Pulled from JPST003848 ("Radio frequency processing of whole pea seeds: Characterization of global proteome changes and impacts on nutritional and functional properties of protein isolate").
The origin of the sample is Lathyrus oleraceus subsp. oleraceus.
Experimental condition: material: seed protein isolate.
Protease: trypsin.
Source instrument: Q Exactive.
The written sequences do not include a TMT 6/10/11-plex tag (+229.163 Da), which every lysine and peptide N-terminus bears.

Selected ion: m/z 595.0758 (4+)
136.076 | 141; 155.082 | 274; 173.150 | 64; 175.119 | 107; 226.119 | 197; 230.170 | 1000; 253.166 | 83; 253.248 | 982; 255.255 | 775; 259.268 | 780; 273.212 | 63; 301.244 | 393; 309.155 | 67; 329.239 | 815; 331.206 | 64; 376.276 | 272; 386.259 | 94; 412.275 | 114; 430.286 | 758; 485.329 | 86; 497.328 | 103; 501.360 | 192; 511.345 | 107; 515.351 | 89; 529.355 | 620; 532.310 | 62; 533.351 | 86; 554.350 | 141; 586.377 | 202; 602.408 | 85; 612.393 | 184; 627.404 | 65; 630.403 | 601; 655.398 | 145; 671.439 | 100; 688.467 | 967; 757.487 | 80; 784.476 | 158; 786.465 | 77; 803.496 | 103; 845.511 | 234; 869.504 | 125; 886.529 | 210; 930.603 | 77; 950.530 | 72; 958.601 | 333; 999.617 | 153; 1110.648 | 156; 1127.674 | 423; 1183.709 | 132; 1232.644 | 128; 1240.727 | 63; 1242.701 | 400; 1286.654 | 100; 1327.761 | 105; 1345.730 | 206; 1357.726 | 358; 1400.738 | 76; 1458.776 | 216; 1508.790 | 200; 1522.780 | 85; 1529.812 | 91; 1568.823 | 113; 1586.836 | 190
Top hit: VTVTPGATDDQIM(+15.99)DGVRK (high)
Mods: oxidation on M13
Monoisotopic mass: 2376.2725 Da
Precursor mass error: +0.7 ppm
Intensity explained: 58%
Bonds covered: 11 of 17
Annotation: 376.276 (y1), 688.467 (y4), 803.496 (y5), 950.530 (y6), 532.310 (y7++), 1522.780 (y11), 329.239 (b1), 430.286 (b2), 529.355 (b3), 630.403 (b4), 784.476 (b6), 515.351 (y2-NH3), 671.439 (y4-NH3), 786.465 (y5-NH3), 886.529 (y6-CH4SO), 999.617 (y7-CH4SO), 1127.674 (y8-CH4SO), 1242.701 (y9-CH4SO), 1357.726 (y10-CH4SO), 1458.776 (y11-CH4SO), 1529.812 (y12-CH4SO), 1586.836 (y13-CH4SO), 412.275 (b2-H2O), 511.345 (b3-H2O), 612.393 (b4-H2O), 301.244 (a1), 501.360 (a3), 602.408 (a4), 226.119 (int. PGA), 230.170 (whole tag)